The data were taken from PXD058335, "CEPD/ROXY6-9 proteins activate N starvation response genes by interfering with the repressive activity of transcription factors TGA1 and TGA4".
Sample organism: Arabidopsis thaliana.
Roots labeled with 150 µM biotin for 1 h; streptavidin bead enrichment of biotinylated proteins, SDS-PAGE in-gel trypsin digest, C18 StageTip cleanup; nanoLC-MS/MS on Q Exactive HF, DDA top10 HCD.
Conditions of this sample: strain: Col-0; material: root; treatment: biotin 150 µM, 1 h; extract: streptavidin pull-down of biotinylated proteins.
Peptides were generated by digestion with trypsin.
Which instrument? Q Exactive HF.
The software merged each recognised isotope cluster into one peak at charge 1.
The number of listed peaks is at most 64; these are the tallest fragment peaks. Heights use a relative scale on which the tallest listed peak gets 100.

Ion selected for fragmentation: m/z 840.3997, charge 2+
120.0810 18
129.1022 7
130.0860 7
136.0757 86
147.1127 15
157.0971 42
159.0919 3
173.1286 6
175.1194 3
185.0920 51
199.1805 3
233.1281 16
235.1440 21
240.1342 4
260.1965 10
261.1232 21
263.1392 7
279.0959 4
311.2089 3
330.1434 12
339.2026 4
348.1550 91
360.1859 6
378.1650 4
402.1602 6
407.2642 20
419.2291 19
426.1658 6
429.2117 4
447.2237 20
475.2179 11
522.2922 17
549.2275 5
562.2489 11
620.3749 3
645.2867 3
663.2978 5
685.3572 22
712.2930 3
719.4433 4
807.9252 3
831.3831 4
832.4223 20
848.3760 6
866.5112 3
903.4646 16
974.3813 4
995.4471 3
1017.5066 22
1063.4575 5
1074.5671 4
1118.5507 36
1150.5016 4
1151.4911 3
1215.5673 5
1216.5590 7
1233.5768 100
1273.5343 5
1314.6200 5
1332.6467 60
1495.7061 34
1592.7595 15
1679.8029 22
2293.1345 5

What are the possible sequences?
SPYVDTNAFYDFLK, 99%

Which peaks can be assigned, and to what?
147.1127 [y1 +K] | 260.1965 [y2 +L] | 407.2642 [y3 +F] | 522.2922 [y4 +D] | 685.3572 [y5 +Y] | 832.4223 [y6 +F] | 903.4646 [y7 +A] | 1017.5066 [y8 +N] | 1118.5507 [y9 +T] | 1233.5768 [y10 +D] | 1332.6467 [y11 +V] | 1495.7061 [y12 +Y] | 1592.7595 [y13 +P] | 185.0920 [b2 +SP] | 348.1550 [b3 +Y] | 447.2237 [b4 +V] | 562.2489 [b5 +D] | 663.2978 [b6 +T] | 848.3760 [b8 +NA] | 995.4471 [b9 +F] | 1273.5343 [b11 +YD] | 129.1022 [y1-H2O] | 130.0860 [y1-NH3] | 1215.5673 [y10-H2O] | 1216.5590 [y10-NH3] | 330.1434 [b3-H2O] | 429.2117 [b4-H2O] | 645.2867 [b6-H2O] | 157.0971 [a2] | 419.2291 [a4] | 1679.8029 [prec] | 233.1281 [internal PY-CO] | 235.1440 [internal YV-CO] | 261.1232 [internal PY] | 263.1392 [internal YV] | 279.0959 [internal YD] | 378.1650 [internal YVD] | 402.1602 [internal DTNA] | 426.1658 [internal FYD] | 475.2179 [internal PYVD] | 120.0810 [F immonium] | 136.0757 [Y immonium]

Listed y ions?
y1, y2, y3, y4, y5, y6, y7, y8, y9, y10, y11, y12 and y13.

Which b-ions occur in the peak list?
b2, b3, b4, b5, b6, b8, b9 and b11.

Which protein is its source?
Probable transcription factor At1g61730 (At1g61730, Q9SYA9), residues 181 to 194 (not unique: other genes encoding it, 4).